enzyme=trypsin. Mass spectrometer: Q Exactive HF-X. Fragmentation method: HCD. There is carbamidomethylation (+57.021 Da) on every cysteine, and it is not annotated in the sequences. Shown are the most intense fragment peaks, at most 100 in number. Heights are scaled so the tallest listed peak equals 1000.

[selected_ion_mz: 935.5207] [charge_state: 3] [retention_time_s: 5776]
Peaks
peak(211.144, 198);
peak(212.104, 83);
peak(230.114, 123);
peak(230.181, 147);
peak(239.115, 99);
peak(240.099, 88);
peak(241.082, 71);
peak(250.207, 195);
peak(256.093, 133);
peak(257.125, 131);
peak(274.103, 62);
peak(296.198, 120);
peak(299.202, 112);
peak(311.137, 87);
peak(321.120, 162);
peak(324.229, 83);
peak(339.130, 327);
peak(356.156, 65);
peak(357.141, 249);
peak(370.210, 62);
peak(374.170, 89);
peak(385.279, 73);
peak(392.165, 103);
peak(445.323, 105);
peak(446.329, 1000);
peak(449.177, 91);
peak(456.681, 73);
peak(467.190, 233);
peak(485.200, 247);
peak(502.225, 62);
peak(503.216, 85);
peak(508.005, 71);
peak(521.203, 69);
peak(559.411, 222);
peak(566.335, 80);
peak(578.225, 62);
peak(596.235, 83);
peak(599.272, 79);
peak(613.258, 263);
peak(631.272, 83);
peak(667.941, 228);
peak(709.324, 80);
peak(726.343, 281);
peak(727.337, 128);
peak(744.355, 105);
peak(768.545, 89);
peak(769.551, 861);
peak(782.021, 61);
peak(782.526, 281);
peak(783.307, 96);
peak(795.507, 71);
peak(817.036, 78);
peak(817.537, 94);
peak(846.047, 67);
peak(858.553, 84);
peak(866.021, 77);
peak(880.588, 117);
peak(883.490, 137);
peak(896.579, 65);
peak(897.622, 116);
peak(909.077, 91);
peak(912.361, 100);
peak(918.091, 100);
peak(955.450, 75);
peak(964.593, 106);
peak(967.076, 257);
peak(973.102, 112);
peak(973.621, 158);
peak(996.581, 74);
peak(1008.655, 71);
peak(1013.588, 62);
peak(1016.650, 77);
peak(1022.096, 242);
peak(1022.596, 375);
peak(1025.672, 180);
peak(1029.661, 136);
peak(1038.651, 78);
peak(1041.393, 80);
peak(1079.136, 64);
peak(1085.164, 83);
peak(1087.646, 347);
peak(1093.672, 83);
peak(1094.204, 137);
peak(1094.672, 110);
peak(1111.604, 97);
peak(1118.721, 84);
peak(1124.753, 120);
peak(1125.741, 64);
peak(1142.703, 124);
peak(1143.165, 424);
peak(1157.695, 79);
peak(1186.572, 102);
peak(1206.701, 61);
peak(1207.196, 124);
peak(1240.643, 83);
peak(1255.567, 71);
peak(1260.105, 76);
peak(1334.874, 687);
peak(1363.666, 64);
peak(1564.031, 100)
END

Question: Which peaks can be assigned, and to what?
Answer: {"y2 +VK(+4.03)": 250.207, "y4 +PV": 446.329, "y5 +L": 559.411, "y7 +PI": 769.551, "y7++": 385.279, "y8 +Q": 897.622, "y9 +Q": 1025.672, "y10 +V": 1124.753, "y12 +PL": 1334.874, "y12++": 667.941, "y14 +PK(+4.03)": 1564.031, "y14++": 782.526, "y15++ +S(+79.97)": 866.021, "y17++ +TT": 967.076, "y19++ +LQ": 1087.646, "b3 +EGS": 274.103, "b5 +TQ": 503.216, "b6 +Q": 631.272, "b7 +L": 744.355, "y8-NH3": 880.588, "y9-NH3": 1008.655, "y15-H3PO4++": 817.036, "y17-H3PO4++": 918.091, "y18-H2O++": 1022.096, "y18-NH3++": 1022.596, "y19-H3PO4++": 1038.651, "y19-NH3++": 1079.136, "y20-NH3++": 1143.165, "y21-H2O++": 1206.701, "y21-NH3++": 1207.196, "b3-H2O": 256.093, "b4-H2O": 357.141, "b5-H2O": 485.200, "b6-H2O": 613.258, "b7-H2O": 726.343, "b7-NH3": 727.337, "b9-H2O": 955.450, "internal-PL": 211.144, "internal-TQ-H2O": 212.104, "internal-TQ": 230.114, "internal-PK(+4.03)": 230.181, "internal-QQ": 257.125, "internal-PVV": 296.198, "internal-PIL": 324.229, "internal-QQL": 370.210, "internal-GSTQ": 374.170, "internal-PLVQQ": 566.335, "y15-H3PO4++ iso1": 817.537}

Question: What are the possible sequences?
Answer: EGSTQQLQTTS(+79.97)PK(+4.03)PLVQQPILPVVK(+4.03) [very high]

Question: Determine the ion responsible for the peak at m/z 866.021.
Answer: The signal at m/z 866.021 corresponds to y15++, namely the last 15 residues (SPKPLVQQPILPVVK), charge 2+.

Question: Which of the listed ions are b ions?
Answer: b3, b5, b6 and b7.